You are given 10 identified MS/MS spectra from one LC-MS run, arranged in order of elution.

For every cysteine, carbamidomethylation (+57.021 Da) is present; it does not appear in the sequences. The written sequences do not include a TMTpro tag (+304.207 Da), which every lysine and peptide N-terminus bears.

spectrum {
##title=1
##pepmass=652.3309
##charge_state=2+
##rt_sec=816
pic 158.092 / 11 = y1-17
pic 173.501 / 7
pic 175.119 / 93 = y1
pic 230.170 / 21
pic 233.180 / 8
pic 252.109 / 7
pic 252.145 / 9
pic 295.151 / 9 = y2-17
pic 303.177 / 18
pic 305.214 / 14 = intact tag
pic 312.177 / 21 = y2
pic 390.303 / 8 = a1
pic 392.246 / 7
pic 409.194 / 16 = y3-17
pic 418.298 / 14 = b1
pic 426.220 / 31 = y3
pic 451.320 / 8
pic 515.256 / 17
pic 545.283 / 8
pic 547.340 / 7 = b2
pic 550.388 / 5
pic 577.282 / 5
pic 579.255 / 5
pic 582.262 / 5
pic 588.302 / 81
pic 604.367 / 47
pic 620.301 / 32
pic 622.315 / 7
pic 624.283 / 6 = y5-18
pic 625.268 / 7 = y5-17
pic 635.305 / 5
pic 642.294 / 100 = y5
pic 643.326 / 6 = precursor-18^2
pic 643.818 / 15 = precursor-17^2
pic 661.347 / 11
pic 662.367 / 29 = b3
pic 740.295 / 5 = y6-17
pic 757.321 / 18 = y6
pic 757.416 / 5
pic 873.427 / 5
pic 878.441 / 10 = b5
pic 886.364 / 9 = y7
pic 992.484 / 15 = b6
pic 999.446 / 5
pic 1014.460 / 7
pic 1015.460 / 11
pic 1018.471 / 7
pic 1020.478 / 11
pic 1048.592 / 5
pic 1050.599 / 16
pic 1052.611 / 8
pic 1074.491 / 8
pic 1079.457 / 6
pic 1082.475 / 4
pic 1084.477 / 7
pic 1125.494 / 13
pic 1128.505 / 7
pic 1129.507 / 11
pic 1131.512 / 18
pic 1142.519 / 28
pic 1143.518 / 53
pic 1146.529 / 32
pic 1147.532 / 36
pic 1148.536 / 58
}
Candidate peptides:
* LEDSENHR, 99%
Intensity explained: 40%
Organism: Rattus norvegicus
Stretches of unproven order: S4-E5

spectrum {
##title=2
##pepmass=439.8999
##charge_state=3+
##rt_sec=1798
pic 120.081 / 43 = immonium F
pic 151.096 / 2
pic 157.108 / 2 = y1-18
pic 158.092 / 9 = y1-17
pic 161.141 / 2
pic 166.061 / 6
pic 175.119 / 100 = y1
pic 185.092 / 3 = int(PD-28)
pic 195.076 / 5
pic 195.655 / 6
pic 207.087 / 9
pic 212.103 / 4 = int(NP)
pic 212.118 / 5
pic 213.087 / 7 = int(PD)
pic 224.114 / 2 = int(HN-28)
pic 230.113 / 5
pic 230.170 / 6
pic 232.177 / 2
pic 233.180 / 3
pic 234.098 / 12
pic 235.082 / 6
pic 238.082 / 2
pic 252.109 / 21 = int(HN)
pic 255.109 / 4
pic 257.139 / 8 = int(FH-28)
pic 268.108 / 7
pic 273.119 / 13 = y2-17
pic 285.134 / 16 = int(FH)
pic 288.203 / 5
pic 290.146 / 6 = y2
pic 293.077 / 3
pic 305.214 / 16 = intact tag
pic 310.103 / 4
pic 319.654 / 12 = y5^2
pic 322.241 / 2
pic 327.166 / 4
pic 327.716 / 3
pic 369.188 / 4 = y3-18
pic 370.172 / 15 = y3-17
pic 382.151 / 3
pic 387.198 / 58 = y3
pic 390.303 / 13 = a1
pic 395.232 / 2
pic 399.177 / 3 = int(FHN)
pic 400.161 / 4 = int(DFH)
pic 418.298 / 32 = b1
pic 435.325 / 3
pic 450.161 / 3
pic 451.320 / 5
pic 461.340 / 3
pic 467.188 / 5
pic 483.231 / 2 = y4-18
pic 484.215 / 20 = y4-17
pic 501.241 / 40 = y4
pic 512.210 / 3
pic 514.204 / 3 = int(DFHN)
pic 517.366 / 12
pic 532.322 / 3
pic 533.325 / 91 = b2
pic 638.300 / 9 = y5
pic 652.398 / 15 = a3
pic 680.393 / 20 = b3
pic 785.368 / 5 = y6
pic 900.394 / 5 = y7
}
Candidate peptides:
* IDFHNPDR, 99%
Intensity explained: 80%
Organism: Rattus norvegicus
Stretches of unproven order: none

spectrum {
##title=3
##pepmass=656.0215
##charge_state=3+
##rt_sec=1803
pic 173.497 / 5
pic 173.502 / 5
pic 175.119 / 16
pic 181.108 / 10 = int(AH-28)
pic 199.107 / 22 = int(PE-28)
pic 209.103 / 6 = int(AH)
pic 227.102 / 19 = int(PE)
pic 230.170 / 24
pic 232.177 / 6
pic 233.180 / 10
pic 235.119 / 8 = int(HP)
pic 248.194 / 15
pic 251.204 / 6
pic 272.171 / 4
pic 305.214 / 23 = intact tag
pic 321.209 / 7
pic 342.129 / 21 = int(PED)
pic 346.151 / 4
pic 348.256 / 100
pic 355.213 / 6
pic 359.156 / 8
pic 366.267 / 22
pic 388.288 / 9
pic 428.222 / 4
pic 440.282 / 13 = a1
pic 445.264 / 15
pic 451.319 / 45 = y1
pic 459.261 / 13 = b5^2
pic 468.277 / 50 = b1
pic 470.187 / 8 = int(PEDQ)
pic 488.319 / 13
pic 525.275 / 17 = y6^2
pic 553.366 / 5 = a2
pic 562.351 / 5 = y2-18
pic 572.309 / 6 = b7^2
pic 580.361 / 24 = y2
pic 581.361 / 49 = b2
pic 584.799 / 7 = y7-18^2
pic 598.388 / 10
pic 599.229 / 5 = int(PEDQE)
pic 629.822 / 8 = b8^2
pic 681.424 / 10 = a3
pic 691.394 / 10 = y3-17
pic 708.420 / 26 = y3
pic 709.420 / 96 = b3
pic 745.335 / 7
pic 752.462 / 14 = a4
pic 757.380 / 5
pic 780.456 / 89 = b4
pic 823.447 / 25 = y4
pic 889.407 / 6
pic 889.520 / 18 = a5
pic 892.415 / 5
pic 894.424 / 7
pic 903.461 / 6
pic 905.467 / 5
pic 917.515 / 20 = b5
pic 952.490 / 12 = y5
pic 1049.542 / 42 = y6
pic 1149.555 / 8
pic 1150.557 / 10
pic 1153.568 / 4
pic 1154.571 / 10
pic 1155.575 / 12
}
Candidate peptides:
* YLQAHPEDQEK, 99%
Intensity explained: 66%
Organism: Rattus norvegicus
Stretches of unproven order: none

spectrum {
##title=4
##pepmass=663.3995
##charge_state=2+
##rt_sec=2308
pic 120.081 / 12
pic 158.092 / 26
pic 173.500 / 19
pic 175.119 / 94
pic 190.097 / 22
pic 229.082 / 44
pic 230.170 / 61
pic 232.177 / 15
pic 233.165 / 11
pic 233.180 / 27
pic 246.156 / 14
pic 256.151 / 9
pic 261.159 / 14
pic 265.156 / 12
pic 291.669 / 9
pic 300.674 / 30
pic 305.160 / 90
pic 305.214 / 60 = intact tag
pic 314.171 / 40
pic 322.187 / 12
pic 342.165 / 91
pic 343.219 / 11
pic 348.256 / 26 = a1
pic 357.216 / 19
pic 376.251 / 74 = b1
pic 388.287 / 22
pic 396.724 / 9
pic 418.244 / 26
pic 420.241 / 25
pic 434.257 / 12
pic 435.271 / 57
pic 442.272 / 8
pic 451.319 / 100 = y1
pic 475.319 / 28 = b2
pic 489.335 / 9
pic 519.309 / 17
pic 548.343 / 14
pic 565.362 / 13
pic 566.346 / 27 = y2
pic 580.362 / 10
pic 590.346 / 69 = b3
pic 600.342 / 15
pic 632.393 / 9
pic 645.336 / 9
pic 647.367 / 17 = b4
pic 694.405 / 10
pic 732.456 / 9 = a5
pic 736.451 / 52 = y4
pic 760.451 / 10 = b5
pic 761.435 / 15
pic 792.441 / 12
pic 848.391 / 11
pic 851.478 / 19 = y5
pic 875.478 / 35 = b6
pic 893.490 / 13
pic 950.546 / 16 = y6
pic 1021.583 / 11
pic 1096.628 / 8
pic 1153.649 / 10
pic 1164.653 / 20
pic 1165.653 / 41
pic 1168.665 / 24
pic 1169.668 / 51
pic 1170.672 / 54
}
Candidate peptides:
* AVDGLDK, 99%
Intensity explained: 31%
Organism: Rattus norvegicus
Stretches of unproven order: none

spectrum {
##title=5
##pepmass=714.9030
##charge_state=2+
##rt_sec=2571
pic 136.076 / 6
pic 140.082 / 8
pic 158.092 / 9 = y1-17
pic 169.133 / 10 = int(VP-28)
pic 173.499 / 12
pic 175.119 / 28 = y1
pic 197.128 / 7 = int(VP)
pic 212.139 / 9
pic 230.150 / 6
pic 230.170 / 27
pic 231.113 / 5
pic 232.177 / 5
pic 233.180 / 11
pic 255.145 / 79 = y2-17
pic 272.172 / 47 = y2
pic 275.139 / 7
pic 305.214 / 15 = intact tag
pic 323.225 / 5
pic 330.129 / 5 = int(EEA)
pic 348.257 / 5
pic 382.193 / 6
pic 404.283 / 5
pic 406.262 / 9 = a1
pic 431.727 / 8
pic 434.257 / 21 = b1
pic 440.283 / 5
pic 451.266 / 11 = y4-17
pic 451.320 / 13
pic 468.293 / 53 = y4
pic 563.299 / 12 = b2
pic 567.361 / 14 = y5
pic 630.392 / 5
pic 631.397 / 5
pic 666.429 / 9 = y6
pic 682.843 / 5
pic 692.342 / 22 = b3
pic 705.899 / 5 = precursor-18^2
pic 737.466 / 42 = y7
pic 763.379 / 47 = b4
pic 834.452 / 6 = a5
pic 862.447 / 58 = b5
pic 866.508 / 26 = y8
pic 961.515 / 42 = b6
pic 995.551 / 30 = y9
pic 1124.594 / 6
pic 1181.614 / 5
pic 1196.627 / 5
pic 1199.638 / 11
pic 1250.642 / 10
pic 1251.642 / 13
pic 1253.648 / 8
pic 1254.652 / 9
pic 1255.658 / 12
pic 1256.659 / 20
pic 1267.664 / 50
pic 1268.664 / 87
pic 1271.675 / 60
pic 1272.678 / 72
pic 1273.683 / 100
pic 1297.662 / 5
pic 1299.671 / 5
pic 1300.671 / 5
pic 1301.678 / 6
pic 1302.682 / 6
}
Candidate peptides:
* EEEAVVPVPR, 99%
Intensity explained: 48%
Organism: Rattus norvegicus
Stretches of unproven order: P7-V8

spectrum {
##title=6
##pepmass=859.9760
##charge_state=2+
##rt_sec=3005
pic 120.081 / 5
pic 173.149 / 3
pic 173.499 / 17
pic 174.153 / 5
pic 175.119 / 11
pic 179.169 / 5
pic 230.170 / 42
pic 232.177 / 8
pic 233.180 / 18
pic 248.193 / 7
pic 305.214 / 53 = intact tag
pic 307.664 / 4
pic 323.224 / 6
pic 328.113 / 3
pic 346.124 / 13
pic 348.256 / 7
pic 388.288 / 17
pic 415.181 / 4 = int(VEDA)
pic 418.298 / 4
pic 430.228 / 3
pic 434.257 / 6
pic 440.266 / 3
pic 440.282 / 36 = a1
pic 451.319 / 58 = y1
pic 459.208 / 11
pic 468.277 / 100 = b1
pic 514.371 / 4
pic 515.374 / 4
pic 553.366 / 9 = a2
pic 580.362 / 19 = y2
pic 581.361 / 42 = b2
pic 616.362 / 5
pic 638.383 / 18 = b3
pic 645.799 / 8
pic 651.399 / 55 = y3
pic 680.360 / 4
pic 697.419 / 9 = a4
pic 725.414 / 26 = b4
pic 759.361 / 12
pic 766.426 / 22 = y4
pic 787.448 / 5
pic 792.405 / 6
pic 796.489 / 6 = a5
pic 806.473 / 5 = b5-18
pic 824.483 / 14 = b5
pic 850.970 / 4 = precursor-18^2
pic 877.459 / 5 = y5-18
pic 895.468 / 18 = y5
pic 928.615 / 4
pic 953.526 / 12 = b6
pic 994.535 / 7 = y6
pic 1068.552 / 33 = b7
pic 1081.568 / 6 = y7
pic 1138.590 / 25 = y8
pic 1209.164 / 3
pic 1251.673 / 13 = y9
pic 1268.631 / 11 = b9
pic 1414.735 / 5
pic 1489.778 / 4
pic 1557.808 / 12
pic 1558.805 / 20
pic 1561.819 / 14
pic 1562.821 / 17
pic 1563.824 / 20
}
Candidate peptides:
* YIGSVEDAEK, 99%
Intensity explained: 64%
Organism: Rattus norvegicus
Stretches of unproven order: none

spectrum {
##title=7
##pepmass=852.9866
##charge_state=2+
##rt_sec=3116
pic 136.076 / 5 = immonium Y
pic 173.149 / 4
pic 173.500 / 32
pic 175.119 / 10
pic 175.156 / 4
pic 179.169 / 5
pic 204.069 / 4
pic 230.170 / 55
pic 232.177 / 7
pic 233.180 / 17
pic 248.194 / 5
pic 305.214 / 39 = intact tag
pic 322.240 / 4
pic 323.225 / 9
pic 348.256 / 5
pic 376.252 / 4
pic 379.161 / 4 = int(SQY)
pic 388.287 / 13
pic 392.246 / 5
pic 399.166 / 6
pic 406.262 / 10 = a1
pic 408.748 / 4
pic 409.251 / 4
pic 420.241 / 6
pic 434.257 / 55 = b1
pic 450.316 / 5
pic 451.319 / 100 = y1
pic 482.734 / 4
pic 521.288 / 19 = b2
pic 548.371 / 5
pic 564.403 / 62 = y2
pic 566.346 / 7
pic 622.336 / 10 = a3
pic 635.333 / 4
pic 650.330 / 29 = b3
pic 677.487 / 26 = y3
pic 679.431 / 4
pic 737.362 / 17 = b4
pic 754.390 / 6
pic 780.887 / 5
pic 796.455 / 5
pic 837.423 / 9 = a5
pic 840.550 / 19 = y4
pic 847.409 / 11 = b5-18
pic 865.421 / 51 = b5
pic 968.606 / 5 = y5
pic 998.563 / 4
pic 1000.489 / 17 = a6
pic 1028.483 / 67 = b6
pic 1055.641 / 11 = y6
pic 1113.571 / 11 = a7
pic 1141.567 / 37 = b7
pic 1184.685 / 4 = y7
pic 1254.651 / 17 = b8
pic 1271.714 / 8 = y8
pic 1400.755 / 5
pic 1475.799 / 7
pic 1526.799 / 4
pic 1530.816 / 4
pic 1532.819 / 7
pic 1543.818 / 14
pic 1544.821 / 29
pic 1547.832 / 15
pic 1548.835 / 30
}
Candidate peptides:
* ESESQYILK, 99%
Intensity explained: 64%
Organism: Rattus norvegicus
Stretches of unproven order: none

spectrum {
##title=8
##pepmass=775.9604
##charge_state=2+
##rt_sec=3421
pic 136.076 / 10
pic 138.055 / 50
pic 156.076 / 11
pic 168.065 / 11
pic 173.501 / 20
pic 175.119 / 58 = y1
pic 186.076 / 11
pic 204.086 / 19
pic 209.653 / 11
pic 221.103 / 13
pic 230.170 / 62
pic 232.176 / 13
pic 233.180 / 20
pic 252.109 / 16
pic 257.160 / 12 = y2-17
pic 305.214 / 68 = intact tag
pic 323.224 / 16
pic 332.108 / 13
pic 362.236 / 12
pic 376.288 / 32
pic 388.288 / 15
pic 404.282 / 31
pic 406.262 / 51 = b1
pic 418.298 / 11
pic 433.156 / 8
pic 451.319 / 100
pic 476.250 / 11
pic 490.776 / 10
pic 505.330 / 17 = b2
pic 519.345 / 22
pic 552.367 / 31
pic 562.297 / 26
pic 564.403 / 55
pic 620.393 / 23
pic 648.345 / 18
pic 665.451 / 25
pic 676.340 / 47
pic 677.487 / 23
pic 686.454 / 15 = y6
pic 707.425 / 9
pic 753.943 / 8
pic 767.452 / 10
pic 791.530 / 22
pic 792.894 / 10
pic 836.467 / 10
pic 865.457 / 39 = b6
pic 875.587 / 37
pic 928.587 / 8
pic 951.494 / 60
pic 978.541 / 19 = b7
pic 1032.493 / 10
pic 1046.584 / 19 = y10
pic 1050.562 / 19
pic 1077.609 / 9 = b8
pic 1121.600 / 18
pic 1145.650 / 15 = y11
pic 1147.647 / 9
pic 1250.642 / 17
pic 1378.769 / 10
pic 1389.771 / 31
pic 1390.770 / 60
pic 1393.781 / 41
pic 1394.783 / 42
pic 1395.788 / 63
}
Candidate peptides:
* TVSSGELVTVVR, 90%
Intensity explained: 20%
Organism: Rattus norvegicus
Stretches of unproven order: S3-E6, T9-V11

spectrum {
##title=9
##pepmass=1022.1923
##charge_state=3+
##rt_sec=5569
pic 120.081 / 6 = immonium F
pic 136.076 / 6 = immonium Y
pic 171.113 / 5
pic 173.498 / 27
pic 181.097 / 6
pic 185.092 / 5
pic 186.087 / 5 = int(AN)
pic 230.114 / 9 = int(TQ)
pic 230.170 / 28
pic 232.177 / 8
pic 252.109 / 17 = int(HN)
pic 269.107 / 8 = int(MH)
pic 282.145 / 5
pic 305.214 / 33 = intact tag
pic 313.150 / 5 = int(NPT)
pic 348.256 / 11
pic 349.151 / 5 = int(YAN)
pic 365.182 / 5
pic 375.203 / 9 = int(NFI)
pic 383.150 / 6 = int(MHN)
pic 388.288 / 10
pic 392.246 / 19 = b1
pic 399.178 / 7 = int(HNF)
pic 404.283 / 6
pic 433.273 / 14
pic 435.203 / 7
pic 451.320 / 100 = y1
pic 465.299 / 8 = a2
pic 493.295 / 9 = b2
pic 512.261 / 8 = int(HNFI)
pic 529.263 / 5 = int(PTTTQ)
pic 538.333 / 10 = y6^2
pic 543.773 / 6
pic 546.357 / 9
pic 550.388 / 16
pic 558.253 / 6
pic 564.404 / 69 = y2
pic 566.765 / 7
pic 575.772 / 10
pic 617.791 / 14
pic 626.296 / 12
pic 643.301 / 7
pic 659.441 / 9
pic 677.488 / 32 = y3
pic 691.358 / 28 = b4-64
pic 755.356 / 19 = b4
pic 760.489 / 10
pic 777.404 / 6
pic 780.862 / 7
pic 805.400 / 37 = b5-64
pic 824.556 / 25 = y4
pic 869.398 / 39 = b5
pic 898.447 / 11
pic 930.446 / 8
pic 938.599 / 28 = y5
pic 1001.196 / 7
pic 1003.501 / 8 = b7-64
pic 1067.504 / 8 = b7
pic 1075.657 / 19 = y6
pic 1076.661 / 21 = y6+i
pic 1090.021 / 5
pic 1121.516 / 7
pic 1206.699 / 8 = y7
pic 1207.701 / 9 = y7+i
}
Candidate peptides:
* STM[Oxidation]DNPTTTQYANLMHNFILK, 99%
Intensity explained: 68%
Organism: Rattus norvegicus
Stretches of unproven order: M3-D4, P6-T7, T8-L14

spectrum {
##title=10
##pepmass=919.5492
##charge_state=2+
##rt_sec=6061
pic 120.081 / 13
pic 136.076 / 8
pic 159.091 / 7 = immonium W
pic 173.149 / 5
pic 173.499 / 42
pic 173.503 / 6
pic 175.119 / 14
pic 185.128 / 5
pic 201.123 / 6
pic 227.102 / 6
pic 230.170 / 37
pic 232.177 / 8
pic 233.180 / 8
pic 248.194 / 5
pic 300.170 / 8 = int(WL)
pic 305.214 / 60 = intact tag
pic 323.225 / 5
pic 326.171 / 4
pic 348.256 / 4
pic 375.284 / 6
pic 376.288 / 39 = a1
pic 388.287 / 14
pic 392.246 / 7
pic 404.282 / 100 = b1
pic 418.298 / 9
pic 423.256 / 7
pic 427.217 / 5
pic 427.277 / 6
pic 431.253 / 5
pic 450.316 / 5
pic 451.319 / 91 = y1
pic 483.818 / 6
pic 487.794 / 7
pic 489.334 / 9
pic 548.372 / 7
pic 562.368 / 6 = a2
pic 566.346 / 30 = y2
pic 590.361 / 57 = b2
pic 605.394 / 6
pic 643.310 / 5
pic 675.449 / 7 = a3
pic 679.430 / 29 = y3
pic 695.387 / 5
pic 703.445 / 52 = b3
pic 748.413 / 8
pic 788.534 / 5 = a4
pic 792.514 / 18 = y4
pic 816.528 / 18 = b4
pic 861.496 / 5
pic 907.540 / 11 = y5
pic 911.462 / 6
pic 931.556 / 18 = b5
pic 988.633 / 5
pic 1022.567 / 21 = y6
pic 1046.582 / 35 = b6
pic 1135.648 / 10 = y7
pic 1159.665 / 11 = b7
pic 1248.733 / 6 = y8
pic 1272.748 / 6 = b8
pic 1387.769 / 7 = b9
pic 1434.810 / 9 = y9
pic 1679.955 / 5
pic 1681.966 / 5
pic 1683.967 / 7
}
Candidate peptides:
* VWLIDDILDK, 99%
Intensity explained: 67%
Organism: Rattus norvegicus
Stretches of unproven order: none

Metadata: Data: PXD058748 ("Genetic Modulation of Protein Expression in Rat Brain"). The sample analysed here came from Rattus norvegicus. Sample details: material: whole brain. The protein sample was treated with trypsin for digestion. Instrument = Orbitrap Fusion; fragmentation = HCD.